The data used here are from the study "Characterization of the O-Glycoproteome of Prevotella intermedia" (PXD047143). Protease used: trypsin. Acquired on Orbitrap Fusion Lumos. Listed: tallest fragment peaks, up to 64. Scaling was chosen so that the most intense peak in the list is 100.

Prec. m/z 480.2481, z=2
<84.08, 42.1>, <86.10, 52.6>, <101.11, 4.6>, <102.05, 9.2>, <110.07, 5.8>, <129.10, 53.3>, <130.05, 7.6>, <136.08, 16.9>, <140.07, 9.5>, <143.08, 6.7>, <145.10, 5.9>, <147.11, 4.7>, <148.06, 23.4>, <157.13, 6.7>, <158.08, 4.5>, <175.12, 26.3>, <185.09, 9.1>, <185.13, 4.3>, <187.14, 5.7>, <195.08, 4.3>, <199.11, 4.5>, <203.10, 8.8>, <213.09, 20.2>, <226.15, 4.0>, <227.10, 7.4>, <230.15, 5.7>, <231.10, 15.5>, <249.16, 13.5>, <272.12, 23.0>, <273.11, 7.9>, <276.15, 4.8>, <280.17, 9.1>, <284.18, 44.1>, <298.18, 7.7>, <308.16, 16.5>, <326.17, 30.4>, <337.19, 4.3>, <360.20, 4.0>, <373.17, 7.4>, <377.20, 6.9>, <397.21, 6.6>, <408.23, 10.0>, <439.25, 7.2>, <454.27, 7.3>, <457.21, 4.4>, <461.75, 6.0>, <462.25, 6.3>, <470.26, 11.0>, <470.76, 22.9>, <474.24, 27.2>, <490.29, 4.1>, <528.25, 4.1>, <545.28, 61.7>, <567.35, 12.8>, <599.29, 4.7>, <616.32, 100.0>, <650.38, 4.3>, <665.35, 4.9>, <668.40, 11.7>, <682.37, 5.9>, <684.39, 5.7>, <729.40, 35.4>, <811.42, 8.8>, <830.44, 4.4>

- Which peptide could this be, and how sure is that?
  ETIAANNAR [0.99]

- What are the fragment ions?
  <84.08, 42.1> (?), <86.10, 52.6> (immonium L/I), <101.11, 4.6> (?), <102.05, 9.2> (a1), <110.07, 5.8> (?), <129.10, 53.3> (?), <130.05, 7.6> (?), <136.08, 16.9> (?), <140.07, 9.5> (?), <143.08, 6.7> (int. AA), <145.10, 5.9> (?), <147.11, 4.7> (?), <148.06, 23.4> (?), <157.13, 6.7> (int. IA-CO), <158.08, 4.5> (?), <175.12, 26.3> (y1), <185.09, 9.1> (?), <185.13, 4.3> (int. IA), <187.14, 5.7> (?), <195.08, 4.3> (?), <199.11, 4.5> (?), <203.10, 8.8> (a2), <213.09, 20.2> (b2-H2O), <226.15, 4.0> (?), <227.10, 7.4> (?), <230.15, 5.7> (?), <231.10, 15.5> (b2), <249.16, 13.5> (?), <272.12, 23.0> (?), <273.11, 7.9> (?), <276.15, 4.8> (?), <280.17, 9.1> (?), <284.18, 44.1> (?), <298.18, 7.7> (?), <308.16, 16.5> (?), <326.17, 30.4> (b3-H2O), <337.19, 4.3> (?), <360.20, 4.0> (y3), <373.17, 7.4> (?), <377.20, 6.9> (?), <397.21, 6.6> (b4-H2O), <408.23, 10.0> (?), <439.25, 7.2> (?), <454.27, 7.3> (?), <457.21, 4.4> (y4-NH3), <461.75, 6.0> (?), <462.25, 6.3> (?), <470.26, 11.0> (?), <470.76, 22.9> (?), <474.24, 27.2> (y4), <490.29, 4.1> (?), <528.25, 4.1> (y5-NH3), <545.28, 61.7> (y5), <567.35, 12.8> (?), <599.29, 4.7> (y6-NH3), <616.32, 100.0> (y6), <650.38, 4.3> (?), <665.35, 4.9> (?), <668.40, 11.7> (?), <682.37, 5.9> (?), <684.39, 5.7> (?), <729.40, 35.4> (y7), <811.42, 8.8> (?), <830.44, 4.4> (?)

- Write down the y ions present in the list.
  y1, y3, y4, y5, y6 and y7.

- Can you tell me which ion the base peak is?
  The peak at m/z 616.32 is y6: the last 6 residues (AANNAR), charge 1+.